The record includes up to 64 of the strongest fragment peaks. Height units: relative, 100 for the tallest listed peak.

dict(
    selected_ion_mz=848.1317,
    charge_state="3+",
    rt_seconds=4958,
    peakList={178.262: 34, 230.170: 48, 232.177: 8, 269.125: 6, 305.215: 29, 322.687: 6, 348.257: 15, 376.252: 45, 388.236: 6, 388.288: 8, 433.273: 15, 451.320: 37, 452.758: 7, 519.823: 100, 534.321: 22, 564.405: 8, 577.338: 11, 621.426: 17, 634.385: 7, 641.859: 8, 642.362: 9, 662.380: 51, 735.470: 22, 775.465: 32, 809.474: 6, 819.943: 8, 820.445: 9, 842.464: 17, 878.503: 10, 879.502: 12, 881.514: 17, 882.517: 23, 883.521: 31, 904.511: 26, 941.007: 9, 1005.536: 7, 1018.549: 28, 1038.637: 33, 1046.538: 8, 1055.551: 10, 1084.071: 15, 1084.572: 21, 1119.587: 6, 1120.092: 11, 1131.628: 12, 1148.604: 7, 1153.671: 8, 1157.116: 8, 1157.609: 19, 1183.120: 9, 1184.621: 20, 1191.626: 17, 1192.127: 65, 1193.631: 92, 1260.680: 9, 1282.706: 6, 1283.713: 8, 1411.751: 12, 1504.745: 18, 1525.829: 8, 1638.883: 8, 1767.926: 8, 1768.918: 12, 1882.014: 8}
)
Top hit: (+304.21)-AGTQIENIEEDFRNGLK(+304.21) (prob. 0.99)
Modifications: a TMTpro tag on the N-terminus and a TMTpro tag on K17; Chemical formula: C98[13C]14H182N26[15N]4O36; Calculated mass: 2541.3684 Da; Mass error: +1.9 ppm; Observed mass: 2541.373 Da
Marked peaks: 519.823 -> y6^2+ | 662.380 -> b4 | 376.252 -> b1 | 451.320 -> y1 | 1038.637 -> y6 | 775.465 -> b5 | 305.215 -> tag ion | 1018.549 -> b7 | 904.511 -> b6 | 735.470 -> y4 | 534.321 -> b3 | 1084.572 -> y16^2+ 13C | 1504.745 -> b11 | 621.426 -> y3 | 348.257 -> a1 | 1084.071 -> y16^2+ | 433.273 -> b2 | 1768.918 -> y12 13C | 1131.628 -> b8 | 1411.751 -> y9 | 577.338 -> y7^2+ | 1055.551 -> y15^2+ | 820.445 -> y11^2+ 13C | 642.362 -> y8^2+ 13C | 941.007 -> y13^2+ | 1260.680 -> b9 | 641.859 -> y8^2+ | 564.405 -> y2 | 819.943 -> y11^2+ | 1767.926 -> y12 | 1153.671 -> y7 | 1638.883 -> y11 | 1283.713 -> y8 13C | 1046.538 -> b16^2+ | 634.385 -> a4 | 1282.706 -> y8

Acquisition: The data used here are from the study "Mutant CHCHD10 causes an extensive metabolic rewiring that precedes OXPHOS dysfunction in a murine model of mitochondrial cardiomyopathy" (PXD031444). The sample was taken from Mus musculus. The sample was digested using trypsin. Mass spectrometer Orbitrap Fusion Lumos, fragmentation HCD.